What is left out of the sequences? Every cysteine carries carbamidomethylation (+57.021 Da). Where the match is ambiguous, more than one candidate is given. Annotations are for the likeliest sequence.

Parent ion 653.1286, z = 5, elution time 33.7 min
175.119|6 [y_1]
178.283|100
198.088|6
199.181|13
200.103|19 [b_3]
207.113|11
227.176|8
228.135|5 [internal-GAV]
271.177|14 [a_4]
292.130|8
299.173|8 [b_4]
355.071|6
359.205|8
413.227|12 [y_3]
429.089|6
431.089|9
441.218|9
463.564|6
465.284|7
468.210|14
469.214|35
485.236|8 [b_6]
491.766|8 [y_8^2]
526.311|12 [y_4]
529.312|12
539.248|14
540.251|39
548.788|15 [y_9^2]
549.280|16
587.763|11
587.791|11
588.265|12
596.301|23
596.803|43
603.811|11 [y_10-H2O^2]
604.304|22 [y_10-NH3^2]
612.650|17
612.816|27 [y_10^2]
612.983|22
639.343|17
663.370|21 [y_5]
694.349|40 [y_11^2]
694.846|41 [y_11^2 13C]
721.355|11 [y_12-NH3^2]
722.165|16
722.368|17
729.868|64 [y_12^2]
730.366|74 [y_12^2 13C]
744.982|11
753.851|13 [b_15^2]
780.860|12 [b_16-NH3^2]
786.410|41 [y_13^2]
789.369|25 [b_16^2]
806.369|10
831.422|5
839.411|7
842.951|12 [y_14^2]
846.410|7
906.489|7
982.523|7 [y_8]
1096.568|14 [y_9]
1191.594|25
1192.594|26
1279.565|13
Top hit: AGAVGEGMVFKNTDEALLAYQNGYVHLHTR (prob. 99%)
Modified residues: none | Matched intensity: 46% | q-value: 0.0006 | Precursor neutral mass: 3260.607 Da | Residues the ladder does not order: A1-A3, G5-E6, G7-E15, G23-V25, H28-T29

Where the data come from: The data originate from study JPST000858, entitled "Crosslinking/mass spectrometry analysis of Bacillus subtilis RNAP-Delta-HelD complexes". Experimental condition: organism: Bacillus subtilis; material: purified RNA polymerase complex; genotype: RNAP from helD and rpoE (delta) deletion strain; treatment: delta and HelD added; extract: SEC-enriched crosslinked peptides; fraction: SEC fraction 5. Proteolysis: trypsin. What were the spectra measured on? Orbitrap Fusion Lumos.